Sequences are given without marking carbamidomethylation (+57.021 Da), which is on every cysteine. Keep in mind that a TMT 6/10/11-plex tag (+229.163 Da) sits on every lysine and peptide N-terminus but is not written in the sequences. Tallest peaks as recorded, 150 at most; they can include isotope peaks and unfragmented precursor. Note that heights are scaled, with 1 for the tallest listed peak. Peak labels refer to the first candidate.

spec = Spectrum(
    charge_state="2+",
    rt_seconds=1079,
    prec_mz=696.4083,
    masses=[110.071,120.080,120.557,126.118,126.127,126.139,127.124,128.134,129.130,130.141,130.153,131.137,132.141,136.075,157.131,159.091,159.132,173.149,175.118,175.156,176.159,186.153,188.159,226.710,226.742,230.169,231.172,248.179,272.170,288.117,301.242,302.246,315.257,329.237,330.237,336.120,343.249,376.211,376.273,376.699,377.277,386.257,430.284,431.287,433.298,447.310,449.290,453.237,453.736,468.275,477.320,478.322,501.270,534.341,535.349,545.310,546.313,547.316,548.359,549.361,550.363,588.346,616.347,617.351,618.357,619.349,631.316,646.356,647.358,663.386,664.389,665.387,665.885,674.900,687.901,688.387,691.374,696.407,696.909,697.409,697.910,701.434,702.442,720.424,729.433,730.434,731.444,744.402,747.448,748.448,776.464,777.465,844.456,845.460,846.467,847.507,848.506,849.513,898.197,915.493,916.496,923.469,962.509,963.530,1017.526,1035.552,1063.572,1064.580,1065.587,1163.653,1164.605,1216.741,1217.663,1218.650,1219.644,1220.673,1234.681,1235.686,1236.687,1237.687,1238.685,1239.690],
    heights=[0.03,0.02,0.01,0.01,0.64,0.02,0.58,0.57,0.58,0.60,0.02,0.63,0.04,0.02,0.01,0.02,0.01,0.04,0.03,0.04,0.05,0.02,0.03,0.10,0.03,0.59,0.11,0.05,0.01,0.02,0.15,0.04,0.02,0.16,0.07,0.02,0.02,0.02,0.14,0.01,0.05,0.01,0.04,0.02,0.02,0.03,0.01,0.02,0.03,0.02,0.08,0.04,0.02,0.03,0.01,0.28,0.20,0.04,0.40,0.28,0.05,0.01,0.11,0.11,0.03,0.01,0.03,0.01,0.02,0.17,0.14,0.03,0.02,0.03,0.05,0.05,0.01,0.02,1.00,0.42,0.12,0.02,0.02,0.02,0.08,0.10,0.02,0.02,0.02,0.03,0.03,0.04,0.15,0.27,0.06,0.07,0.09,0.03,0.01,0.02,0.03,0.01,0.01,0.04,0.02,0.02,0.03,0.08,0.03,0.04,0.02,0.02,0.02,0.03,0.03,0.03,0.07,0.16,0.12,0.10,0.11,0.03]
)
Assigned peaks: 126.118: reporter ion; 126.127: reporter ion; 127.124: reporter ion; 128.134: reporter ion; 129.130: reporter ion; 130.141: reporter ion; 131.137: reporter ion; 132.141: reporter ion isotope; 230.169: cleaved tag; 231.172: cleaved tag isotope; 288.117: internal TDA; 301.242: a1; 302.246: a1 isotope; 329.237: b1; 330.237: b1 isotope; 376.273: y1; 377.277: y1 isotope; 430.284: b2; 431.287: b2 isotope; 477.320: y2; 478.322: y2 isotope; 545.310: b3; 546.313: b3 isotope; 547.316: b3 2nd isotope; 548.359: y3; 549.361: y3 isotope; 550.363: y3 2nd isotope; 588.346: a4; 616.347: b4; 646.356: y4-NH3; 663.386: y4; 664.389: y4 isotope; 665.387: y4 2nd isotope; 687.901: precursor-NH3++; 696.407: precursor++; 701.434: a5; 729.433: b5; 776.464: y5; 844.456: b6; 847.507: y6; 915.493: b7; 1063.572: y8
Likeliest peptide: VTDALN[+0.9840]ATK, 0.99
Mods: deamidation on N6
Molecular formula: C55[13C]8H108N12[15N]2O20
Theoretical neutral mass: 1390.8073 Da
Precursor error: -3.8 ppm
Share of listed intensity explained: 62%
Precursor neutral mass: 1390.802 Da
Order not fixed by the main ion series: none

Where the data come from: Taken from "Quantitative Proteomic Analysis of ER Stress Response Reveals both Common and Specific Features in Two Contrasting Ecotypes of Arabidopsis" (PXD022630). Sample origin: Arabidopsis thaliana. Sample details: material: whole seedlings. The protease here was trypsin. Instrument and fragmentation method: Q Exactive, HCD.